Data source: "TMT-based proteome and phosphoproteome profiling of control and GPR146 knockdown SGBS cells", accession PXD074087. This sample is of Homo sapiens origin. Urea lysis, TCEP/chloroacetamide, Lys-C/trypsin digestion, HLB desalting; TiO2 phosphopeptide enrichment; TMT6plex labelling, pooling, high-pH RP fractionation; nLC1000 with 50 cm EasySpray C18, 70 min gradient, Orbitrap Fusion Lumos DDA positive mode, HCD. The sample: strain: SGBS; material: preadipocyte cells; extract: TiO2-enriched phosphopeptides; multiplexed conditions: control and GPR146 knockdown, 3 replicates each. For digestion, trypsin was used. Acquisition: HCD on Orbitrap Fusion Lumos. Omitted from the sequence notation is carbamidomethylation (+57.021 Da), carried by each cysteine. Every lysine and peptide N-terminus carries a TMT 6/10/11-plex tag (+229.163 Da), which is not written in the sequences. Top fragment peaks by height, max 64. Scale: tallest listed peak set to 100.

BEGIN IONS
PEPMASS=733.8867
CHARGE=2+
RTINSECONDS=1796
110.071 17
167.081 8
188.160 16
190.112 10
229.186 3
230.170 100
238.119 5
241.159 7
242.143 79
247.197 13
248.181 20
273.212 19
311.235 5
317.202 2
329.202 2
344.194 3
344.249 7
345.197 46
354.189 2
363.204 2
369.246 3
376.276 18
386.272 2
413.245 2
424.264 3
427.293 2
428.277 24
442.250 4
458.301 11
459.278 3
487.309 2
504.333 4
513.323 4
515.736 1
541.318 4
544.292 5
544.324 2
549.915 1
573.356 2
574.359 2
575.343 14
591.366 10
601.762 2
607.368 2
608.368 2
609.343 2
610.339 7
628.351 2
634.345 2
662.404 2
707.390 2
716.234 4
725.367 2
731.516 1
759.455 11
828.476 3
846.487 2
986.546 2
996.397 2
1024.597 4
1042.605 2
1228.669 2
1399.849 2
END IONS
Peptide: DPVS[Phospho]PASQK
Est. probability: 0.99
Calculated monoisotopic mass: 1465.7584 Da
Share of listed intensity explained: 42%
Bond coverage: 8 of 8
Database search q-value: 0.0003
Order not shown by the fragments: none
Fragment annotation: tag ion (230.170), a1 (317.202), b1 (345.197), y1 (376.276), b2 (442.250), y2-NH3 (487.309), y2 (504.333), a3 (513.323), b3 (541.318), y3-H2O (573.356), y3 (591.366), b4-H3PO4 (610.339), y4 (662.404), b5-H3PO4 (707.390), prec-NH3²⁺ (725.367), y5 (759.455), y6-H3PO4 (828.476), y8-H3PO4 (1024.597)